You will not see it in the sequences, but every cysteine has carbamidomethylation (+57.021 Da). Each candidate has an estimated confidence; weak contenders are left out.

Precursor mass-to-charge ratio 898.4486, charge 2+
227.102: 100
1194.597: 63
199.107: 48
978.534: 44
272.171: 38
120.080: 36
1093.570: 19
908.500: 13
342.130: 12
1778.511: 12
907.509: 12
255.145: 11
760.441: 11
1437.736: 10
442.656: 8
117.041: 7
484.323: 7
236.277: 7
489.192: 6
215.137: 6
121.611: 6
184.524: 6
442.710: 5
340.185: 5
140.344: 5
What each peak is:
immonium F	120.080
internal PE-CO	199.107
internal IT	215.137
internal PE	227.102
y2-NH3	255.145
y2	272.171
internal PEI	340.185
internal DPE	342.130
y4	484.323
b4	489.192
y6	760.441
y7	907.509
y8	978.534
y9	1093.570
y10	1194.597
Assignment: FDPEITDAFFEIVPR [near certain]
Elemental formula: C85H122N18O25; Theoretical neutral mass: 1794.8829 Da; Matched intensity: 84%; Cleavages seen: 8 of 14; Residues the ladder does not order: F1-E4, F10-E11, I12-V13, P14-R15

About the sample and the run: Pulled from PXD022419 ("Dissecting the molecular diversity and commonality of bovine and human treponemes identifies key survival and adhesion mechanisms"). Recorded for this sample: material: cell pellet. The digestion used trypsin. Data acquired on Q Exactive.